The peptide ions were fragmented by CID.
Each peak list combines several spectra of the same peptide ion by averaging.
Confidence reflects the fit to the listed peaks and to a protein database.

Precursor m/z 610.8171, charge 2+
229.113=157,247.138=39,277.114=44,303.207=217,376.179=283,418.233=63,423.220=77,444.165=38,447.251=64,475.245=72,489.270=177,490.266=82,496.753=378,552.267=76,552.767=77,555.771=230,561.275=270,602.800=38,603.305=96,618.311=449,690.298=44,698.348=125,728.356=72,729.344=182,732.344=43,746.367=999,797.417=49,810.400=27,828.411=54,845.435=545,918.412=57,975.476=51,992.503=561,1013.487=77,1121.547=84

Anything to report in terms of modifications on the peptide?
None to report.

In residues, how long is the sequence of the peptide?
Residues: 10.

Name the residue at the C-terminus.
R (arginine).

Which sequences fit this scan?
VEFVQEADKR [high]

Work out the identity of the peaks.
| m/z | ion |
|---|---|
| 229.113 | b2+ |
| 247.138 | int(FV) |
| 277.114 | int(EF) |
| 303.207 | y2+ |
| 376.179 | b3+ |
| 418.233 | y3+ |
| 423.220 | y7++ |
| 444.165 | int(QEAD) |
| 447.251 | a4+ |
| 475.245 | b4+ |
| 489.270 | y4+ |
| 490.266 | y4+ isotope |
| 496.753 | y8++ |
| 552.267 | y9-H2O++ |
| 552.767 | y9-NH3++ |
| 561.275 | y9++ |
| 603.305 | b5+ |
| 618.311 | y5+ |
| 728.356 | y6-H2O+ |
| 729.344 | y6-NH3+ |
| 732.344 | b6+ |
| 746.367 | y6+ |
| 828.411 | y7-NH3+ |
| 845.435 | y7+ |
| 918.412 | b8+ |
| 975.476 | y8-NH3+ |
| 992.503 | y8+ |
| 1121.547 | y9+ |

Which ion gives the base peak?
That peak, m/z 746.367, is y6+: the last 6 residues (QEADKR), charge 1+.

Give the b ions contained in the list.
b2, b3, b4, b5, b6 and b8.

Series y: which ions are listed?
y2, y3, y4, y5, y6, y7, y8 and y9.

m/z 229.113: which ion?
The peak at m/z 229.113 comes from b2+, that is, the first 2 residues (VE), charge 1+.